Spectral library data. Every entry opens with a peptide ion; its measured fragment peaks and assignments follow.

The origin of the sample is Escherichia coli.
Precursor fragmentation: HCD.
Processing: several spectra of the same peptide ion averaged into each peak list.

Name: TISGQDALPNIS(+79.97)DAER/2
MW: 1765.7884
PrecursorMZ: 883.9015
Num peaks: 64
129.102 22
130.086 6
136.062 100
136.075 10
143.117 7
147.112 22
152.056 8
175.118 29 y1
187.144 62 a2
201.123 7
207.602 23
207.615 60
212.102 7
215.138 26 b2
242.149 22
243.133 5
244.422 5
261.125 24
261.155 6
299.170 21
302.042 6
302.170 6 b3
303.210 8
303.228 9
304.159 5 y2
330.058 9
344.190 8
370.134 6
375.198 33 y3
388.145 19 int. SGQD
410.025 22
424.145 5
428.037 39
441.171 8
457.239 5
459.180 8
508.003 9
542.219 8
544.317 6
559.244 6 y5-H3PO4
569.303 66
655.305 30 b7-H2O
672.327 7 y6-H3PO4
685.126 6
698.983 5
807.392 6
825.425 5
834.443 97
866.399 7
875.393 6 prec-NH3²⁺
929.465 6
952.997 16
980.424 7
981.402 67 y8
996.507 41 y9-H3PO4
1067.548 32 y10-H3PO4
1079.493 10
1165.526 7 y10
1182.570 28 y11-H3PO4
1196.591 6
1293.606 7
1310.628 7 y12-H3PO4
1367.639 8 y13-H3PO4
1454.686 30 y14-H3PO4
ID confidence: very strong

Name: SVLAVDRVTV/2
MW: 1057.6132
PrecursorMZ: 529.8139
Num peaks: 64
74.061 7 imm(T)
84.046 4
84.082 7
86.098 84 imm(L/I)
87.057 4
89.072 4
101.072 4
102.056 3
104.054 9
110.072 7
118.087 6 y1
120.082 9
129.103 17
136.077 14
147.114 3
149.075 3
157.135 19 int. LA-CO
159.114 100 a2
169.135 5
173.130 12
175.120 9
183.150 3
185.130 18 int. LA
185.166 3
187.109 71 b2
193.099 21
197.130 5
199.182 5
200.104 4
201.125 6 y2-H2O
219.135 10 y2
221.094 9
226.120 4
229.156 6
251.152 4
255.172 4
260.108 7
268.161 6
300.194 23 b3
304.132 9
322.142 6
331.146 8
371.234 7 b4
375.204 5
429.223 3
436.234 5
474.307 9 y4
502.299 3
549.319 3
550.323 4
589.335 24 y5
617.348 15
636.351 17
637.354 27
688.404 50 y6
735.418 4
736.423 9
741.430 6 b7
755.444 4
759.441 62 y7
801.471 9
837.471 9
840.499 3 b8
872.526 51 y8
ID confidence: very strong

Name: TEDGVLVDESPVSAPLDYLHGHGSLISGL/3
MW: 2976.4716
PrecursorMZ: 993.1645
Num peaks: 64
213.087 8 b2-H2O
231.097 47 b2
240.134 8
244.129 15
261.125 9
266.150 18
270.181 15 int. GVL
272.124 39 int. DGV
276.155 12 y3
285.143 13
326.171 12 int. PLD
328.114 9 b3-H2O
332.109 20 int. DES
337.150 10
337.188 13
346.123 28 b3
350.172 12
355.161 22
373.171 11
383.155 11
385.134 17 b4-H2O
385.208 18 int. DGVL
401.167 11 int. EDGV
403.145 40 b4
424.219 12
456.209 18
466.192 11
474.220 53 a5
484.204 48 b5-H2O
502.214 36 b5
587.303 12 a6
597.289 36 b6-H2O
615.299 21 b6
668.284 8
686.301 11
696.356 15 b7-H2O
714.367 8 b7
772.897 10
783.436 10 y8
789.915 14 y15²⁺
829.431 8
840.460 21 y9
868.951 8 y17²⁺
967.012 39 y19²⁺
977.516 26 y10
1010.530 16 y20²⁺
1044.523 8
1090.601 18 y11
1132.564 22 y22²⁺
1182.092 14 y23²⁺
1191.596 11
1198.536 7
1199.538 10
1208.683 13
1238.641 14 y24²⁺
1253.665 18 y12
1298.608 9
1303.680 17
1368.689 11 y13
1541.717 13
1578.826 100 y15
1649.863 19 y16
1736.893 27 y17
1933.024 19 y19
ID confidence: very strong